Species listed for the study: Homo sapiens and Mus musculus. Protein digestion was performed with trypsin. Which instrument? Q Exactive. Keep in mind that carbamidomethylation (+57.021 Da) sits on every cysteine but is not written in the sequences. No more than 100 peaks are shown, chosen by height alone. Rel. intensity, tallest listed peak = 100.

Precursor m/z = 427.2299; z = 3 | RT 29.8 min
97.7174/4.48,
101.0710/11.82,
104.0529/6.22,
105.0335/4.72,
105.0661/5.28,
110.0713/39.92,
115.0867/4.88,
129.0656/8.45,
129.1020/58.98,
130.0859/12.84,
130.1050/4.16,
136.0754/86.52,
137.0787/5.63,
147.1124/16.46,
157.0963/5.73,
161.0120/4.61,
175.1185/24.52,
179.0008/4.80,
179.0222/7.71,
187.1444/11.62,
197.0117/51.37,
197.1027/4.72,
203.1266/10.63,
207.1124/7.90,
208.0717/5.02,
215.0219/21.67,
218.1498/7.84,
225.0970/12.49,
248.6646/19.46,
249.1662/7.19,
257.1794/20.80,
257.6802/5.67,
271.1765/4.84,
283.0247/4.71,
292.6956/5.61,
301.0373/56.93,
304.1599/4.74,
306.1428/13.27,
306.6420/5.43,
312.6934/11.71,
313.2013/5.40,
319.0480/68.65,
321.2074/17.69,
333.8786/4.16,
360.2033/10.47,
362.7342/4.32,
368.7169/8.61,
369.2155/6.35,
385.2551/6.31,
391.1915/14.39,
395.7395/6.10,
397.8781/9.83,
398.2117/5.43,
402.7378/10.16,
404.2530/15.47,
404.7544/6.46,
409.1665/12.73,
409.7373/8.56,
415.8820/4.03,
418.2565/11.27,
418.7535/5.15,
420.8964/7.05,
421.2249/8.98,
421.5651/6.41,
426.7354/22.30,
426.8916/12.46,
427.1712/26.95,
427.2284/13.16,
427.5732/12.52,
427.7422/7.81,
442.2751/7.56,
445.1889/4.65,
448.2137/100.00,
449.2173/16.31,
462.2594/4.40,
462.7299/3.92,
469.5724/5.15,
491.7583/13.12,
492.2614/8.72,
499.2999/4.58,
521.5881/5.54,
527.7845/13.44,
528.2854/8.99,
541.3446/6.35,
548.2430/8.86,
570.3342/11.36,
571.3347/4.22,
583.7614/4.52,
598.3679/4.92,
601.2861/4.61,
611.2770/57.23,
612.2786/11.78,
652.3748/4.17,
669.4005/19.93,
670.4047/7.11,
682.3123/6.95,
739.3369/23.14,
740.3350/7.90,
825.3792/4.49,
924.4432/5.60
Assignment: KGKGAVGAYGSER (0.99)
Modified residues: none; Matched intensity: 33%; Measured neutral mass: 1278.668 Da; Order not fixed by the main ion series: K1-A5
Annotated peaks: imm(Y) 136.0754; imm(Y) isotope 137.0787; y1 175.1185; b6(2+) 271.1765; y2 304.1599; y5(2+) 306.1428; y5(2+) isotope 306.6420; y3 391.1915; prec-H2O(3+) 421.2249; prec(3+) 427.2284; b5 442.2751; y4 448.2137; y4 isotope 449.2173; b6 541.3446; b7 598.3679; y5 611.2770; y5 isotope 612.2786; b8-NH3 652.3748; b8 669.4005; b8 isotope 670.4047; y6 682.3123; y7 739.3369; y7 isotope 740.3350